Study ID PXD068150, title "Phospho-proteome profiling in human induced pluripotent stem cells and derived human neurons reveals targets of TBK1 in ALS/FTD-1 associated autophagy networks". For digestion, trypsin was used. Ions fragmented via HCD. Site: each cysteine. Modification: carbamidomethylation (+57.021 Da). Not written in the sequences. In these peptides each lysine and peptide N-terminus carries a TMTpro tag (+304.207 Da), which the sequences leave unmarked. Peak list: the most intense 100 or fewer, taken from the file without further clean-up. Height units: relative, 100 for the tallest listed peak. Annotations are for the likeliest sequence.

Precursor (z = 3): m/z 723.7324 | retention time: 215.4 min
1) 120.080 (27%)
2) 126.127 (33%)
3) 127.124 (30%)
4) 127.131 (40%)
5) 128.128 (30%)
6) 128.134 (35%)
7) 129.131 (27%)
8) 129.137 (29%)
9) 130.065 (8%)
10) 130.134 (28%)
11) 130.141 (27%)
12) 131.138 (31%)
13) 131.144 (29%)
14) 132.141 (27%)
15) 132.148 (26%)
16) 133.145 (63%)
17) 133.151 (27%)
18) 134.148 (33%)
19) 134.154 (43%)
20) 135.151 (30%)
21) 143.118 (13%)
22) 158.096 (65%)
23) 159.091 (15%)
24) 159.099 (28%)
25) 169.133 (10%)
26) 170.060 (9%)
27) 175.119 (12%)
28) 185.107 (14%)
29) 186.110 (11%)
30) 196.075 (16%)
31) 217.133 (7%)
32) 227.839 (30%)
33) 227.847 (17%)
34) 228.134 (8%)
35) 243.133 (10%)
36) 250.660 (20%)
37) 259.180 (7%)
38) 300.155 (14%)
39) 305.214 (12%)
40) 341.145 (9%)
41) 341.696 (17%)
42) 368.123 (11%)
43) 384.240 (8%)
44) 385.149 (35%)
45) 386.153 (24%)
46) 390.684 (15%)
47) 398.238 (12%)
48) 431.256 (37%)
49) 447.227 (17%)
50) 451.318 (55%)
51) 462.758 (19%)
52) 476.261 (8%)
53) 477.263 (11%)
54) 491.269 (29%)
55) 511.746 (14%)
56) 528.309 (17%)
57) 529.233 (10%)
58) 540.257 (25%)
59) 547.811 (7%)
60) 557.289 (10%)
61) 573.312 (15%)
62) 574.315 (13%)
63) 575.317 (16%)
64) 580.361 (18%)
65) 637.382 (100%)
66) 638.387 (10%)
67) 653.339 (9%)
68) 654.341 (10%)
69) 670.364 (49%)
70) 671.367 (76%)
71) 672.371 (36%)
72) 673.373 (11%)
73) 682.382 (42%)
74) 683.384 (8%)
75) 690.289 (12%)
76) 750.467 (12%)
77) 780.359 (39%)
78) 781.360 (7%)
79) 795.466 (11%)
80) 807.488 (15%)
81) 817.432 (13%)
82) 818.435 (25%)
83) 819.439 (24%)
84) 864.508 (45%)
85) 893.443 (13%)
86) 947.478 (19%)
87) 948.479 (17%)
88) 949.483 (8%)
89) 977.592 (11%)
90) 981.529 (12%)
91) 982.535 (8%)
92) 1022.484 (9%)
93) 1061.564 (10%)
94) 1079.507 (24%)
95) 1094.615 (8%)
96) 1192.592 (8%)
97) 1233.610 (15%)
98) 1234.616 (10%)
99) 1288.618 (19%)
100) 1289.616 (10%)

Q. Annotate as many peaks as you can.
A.
ion	m/z
y1 +K	451.318
y2 +E	580.361
y3 +G	637.382
y4 +I	750.467
y5 +G	807.488
y6 +G	864.508
y7 +L	977.592
b2 +GS[+79.9663]	529.233
b5 +PPG	780.359
b6 +L	893.443
b7 +E	1022.484
b8 +G	1079.507
b9 +L	1192.592
b2-H3PO4	431.256
b3-H3PO4	528.309
b5-H3PO4	682.382
b6-H3PO4	795.466
b8-H3PO4	981.529
b9-H3PO4	1094.615
int LGG	228.134
int GLE	300.155
whole tag	305.214
reporter ion	126.127
reporter ion	127.124
reporter ion	127.131
reporter ion	128.128
reporter ion	128.134
reporter ion	129.131
reporter ion	129.137
reporter ion	130.134
reporter ion	130.141
reporter ion	131.138
reporter ion	131.144
reporter ion	132.141
reporter ion	132.148
reporter ion	133.145
reporter ion	133.151
reporter ion	134.148
reporter ion	134.154
reporter ion	135.151
y3 iso1	638.387
b5-H3PO4 iso1	683.384
b5 iso1	781.360
b8-H3PO4 iso1	982.535

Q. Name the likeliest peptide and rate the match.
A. GS[+79.9663]PPGLEGLLGGIGEK - high, 99%

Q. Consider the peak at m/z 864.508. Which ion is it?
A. m/z 864.508 is due to y6, that is, the last 6 residues (GGIGEK), charge 1+.

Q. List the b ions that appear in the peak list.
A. b2, b5, b6, b7, b8 and b9.